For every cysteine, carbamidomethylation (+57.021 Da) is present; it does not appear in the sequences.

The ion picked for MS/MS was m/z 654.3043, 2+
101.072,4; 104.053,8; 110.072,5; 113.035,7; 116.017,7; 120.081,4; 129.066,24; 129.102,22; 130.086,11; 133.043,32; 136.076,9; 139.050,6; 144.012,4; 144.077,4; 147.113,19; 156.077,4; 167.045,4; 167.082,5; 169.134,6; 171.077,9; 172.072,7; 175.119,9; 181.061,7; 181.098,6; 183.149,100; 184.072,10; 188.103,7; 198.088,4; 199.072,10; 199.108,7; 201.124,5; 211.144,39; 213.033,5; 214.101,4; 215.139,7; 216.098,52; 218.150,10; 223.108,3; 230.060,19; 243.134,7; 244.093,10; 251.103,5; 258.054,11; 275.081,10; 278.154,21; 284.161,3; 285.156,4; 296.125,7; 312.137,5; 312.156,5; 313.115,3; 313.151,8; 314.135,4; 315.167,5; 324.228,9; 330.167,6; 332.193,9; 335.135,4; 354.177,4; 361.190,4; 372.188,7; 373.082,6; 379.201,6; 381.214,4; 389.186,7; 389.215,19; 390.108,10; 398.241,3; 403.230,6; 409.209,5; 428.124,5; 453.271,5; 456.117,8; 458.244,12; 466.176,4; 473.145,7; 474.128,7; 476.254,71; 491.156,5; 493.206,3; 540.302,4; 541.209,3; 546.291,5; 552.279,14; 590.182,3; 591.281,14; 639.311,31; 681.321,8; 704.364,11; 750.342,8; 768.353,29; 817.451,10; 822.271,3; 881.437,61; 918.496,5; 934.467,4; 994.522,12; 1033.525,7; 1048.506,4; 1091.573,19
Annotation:
| m/z | ion |
|---|---|
| 147.11 | y1 +K |
| 278.15 | y2 +M |
| 379.20 | y3 +T |
| 476.25 | y4 +P |
| 591.28 | y5 +D |
| 704.36 | y6 +I |
| 817.45 | y7 +L |
| 918.50 | y8 +T |
| 1033.53 | y9 +D |
| 275.08 | b2 +CN |
| 390.11 | b3 +D |
| 491.16 | b4 +T |
| 129.10 | y1-18 |
| 130.09 | y1-17 |
| 361.19 | y3-18 |
| 458.24 | y4-18 |
| 258.05 | b2-17 |
| 373.08 | b3-17 |
| 473.15 | b4-18 |
| 474.13 | b4-17 |
| 133.04 | a1 |
| 296.13 | internal DPT-18 |
| 312.16 | internal DTL-18 |
| 314.14 | internal DPT |
| 330.17 | internal DTL |
| 104.05 | imm(M) |
Proposed peptide: CNDTLIDPTMK
Confidence: 99%
PTMs: only the fixed ones; Molecular formula: C53H90N14O20S2; Theoretical neutral mass: 1306.5897 Da; Precursor mass error: +3.3 ppm; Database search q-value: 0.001; Order taken from the database: C1-N2

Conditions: Sample conditions: organism: Pleuromamma xiphias; material: whole body (single copepod); setting: open ocean, subtropical Atlantic, plankton tow. Proteolysis: trypsin. Fragmentation was carried out by HCD, with Q Exactive as the instrument.